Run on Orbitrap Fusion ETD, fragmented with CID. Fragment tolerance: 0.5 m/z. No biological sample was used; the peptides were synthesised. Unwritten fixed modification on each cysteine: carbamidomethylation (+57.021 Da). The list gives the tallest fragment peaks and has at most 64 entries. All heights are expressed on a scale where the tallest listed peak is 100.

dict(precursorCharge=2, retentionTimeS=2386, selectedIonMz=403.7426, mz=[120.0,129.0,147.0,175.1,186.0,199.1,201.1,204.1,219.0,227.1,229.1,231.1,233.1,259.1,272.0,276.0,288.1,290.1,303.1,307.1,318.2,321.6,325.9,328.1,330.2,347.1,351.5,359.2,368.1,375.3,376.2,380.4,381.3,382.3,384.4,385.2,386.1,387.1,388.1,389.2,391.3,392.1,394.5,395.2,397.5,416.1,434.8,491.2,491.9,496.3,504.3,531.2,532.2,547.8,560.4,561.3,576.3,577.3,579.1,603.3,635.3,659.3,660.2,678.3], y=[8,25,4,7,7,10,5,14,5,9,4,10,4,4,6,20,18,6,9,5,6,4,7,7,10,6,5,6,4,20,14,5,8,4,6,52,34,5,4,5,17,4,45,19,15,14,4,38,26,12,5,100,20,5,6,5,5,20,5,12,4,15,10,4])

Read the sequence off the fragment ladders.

The precursor m/z of 403.7426 at charge 2+ translates to a neutral mass of 805.471 Da.

For the y series, read from the C-terminus and start from water plus a proton (19.018):
y1 147.0: +128.0 = K/Q
y2 204.1: +57.1 = G
y3 303.1: +99.0 = V
y4 416.1: +113.0 = L/I
y5 531.2: +115.1 = D
y6 659.3: +128.1 = K/Q
Beyond the last y ion, up to the whole peptide (MH+): 147.2 = F

Here is the b series, read from the N-terminus and starting from a proton (1.007):
b2 276.0: +275.0 = a gap that fits C(+57.02) + D, or F + K/Q, or K/Q + M(+15.99) (order open)
b4 504.3: +228.3 = a gap that fits D + L/I, or E + V, or M + P, or N + N (order open)
b5 603.3: +99.0 = V
The whole peptide (MH+ - H2O) lies 185.2 above the last b ion, matching a gap that fits A + N, or G + K/Q (order open)

The spectrum matches FKDLVGK, whose calculated mass is 805.470 Da. These steps cannot tell L from I or K from Q.

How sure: firm
Matched peaks:
* 129.0 = y1-H2O
* 147.0 = y1
* 186.0 = y2-H2O
* 204.1 = y2
* 259.1 = b2-NH3
* 276.0 = b2
* 303.1 = y3
* 330.2 = y6++
* 394.5 = parent-H2O++
* 416.1 = y4
* 504.3 = b4
* 531.2 = y5
* 532.2 = y5 M+1
* 603.3 = b5
* 659.3 = y6